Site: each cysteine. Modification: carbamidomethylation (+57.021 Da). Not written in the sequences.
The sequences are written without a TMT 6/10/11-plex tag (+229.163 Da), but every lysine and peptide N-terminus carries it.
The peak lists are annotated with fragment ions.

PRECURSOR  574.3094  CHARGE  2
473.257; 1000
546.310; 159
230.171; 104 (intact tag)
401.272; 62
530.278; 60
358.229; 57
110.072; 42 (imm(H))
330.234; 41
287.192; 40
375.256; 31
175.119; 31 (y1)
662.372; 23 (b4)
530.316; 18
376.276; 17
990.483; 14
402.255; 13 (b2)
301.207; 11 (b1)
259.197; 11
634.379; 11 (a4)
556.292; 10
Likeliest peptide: ATPYHSSR
Confidence: 90%
Mods: only the fixed ones | Molecular formula: C47[13C]4H79N14[15N]O15 | Calculated monoisotopic mass: 1146.5985 Da | Explained intensity: 13% | Protein: NADH dehydrogenase (ubiquinone) complex I, assembly factor 6 (Ndufaf6, A2AIL4) | Position in protein: 219-226 | Organism: Mus musculus

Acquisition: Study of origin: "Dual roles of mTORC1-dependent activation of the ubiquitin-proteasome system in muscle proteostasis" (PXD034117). The specimen is from Mus musculus. Conditions of this sample: material: skeletal muscle. Cleaved with trypsin. For these measurements the instrument was Q Exactive HF.